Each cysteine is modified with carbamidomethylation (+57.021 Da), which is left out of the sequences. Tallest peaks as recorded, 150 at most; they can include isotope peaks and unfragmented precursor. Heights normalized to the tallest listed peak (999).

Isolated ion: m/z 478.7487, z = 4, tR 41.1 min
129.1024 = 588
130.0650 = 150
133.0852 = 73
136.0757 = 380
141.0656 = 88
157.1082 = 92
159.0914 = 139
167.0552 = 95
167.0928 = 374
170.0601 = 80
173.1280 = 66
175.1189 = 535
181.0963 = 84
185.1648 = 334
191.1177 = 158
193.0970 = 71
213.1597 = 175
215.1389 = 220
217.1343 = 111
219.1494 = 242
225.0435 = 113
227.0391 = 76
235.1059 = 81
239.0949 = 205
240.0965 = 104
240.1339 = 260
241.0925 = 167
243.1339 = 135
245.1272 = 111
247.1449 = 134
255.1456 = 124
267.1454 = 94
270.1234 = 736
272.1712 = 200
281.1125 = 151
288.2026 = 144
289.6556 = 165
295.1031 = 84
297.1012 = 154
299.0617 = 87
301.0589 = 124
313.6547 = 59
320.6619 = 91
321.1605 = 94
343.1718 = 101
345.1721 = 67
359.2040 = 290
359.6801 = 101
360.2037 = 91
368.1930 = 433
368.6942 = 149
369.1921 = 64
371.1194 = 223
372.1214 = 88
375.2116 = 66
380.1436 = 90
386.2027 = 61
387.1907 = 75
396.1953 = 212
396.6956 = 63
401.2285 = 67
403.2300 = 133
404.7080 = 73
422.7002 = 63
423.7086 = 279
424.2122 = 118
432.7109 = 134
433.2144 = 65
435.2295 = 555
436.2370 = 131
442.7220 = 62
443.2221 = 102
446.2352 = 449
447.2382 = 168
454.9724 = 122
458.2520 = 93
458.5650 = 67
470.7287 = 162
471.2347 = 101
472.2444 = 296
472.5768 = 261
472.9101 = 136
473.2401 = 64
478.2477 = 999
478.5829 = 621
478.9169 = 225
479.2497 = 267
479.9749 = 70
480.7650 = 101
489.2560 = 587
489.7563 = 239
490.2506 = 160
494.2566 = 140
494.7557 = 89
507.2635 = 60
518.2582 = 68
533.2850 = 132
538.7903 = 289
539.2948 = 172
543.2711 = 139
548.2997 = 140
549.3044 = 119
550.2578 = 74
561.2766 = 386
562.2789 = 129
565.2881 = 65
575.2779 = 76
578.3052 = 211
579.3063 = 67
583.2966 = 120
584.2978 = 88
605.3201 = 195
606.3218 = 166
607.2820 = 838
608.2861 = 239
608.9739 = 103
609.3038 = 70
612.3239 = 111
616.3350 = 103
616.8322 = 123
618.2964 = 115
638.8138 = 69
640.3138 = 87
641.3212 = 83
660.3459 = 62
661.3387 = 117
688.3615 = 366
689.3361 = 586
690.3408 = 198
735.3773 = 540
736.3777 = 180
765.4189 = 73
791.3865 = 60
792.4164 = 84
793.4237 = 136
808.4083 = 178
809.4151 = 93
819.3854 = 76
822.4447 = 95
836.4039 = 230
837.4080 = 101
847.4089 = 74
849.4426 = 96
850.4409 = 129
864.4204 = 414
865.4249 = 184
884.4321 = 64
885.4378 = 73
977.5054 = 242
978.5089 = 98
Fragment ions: 175.1189 is y1 +R; 272.1712 is y2 +P; 550.2578 is y4 +DY; 607.2820 is y5 +G; 735.3773 is y6 +K; 368.1930 is y6 2+; 864.4204 is y7 +E; 432.7109 is y7 2+; 977.5054 is y8 +L; 489.2560 is y8 2+; 538.7903 is y9 2+ +V; 612.3239 is y10 2+ +F; 494.2566 is y12 3+ +EQ; 565.2881 is y14 3+ +RG; 375.2116 is b3 +AFR; 561.2766 is b5 +GE; 689.3361 is b6 +Q; 345.1721 is b6 2+; 836.4039 is b7 +F; 157.1082 is y1-H2O; 255.1456 is y2-NH3; 359.6801 is y6-NH3 2+; 423.7086 is y7-H2O 2+; 543.2711 is b5-H2O; 819.3854 is b7-NH3; 191.1177 is a2; 533.2850 is a5; 661.3387 is a6; 808.4083 is a7; 343.1718 is RGE internal; 136.0757 is immonium Y; 368.6942 is y6 2+ iso1; 369.1921 is y6 2+ iso2; 424.2122 is y7-H2O 2+ iso1; 433.2144 is y7 2+ iso1; 489.7563 is y8 2+ iso1; 539.2948 is y9 2+ iso1; 562.2789 is b5 iso1; 608.2861 is y5 iso1; 690.3408 is b6 iso1; 736.3777 is y6 iso1; 809.4151 is a7 iso1; 837.4080 is b7 iso1; 865.4249 is y7 iso1; 978.5089 is y8 iso1
Match: AFRGEQFVLEKGDYPR
Certainty: high
Lower-ranked matches: n/a
Mods: none
Elemental formula: C87H130N24O25
Calculated monoisotopic mass: 1910.9639 Da
Intensity explained: 37%
Source protein: Beta-crystallin B3 (CRYBB3, P26998)
Residues: 73-88

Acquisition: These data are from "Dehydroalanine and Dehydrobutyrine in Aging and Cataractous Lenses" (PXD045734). Taxon: Homo sapiens. Conditions of this sample: material: lens fiber cells; extract: urea-insoluble fraction; lens region: outer nucleus. Proteins were subjected to digestion with trypsin. Precursors were fragmented using HCD; instrument: Q Exactive.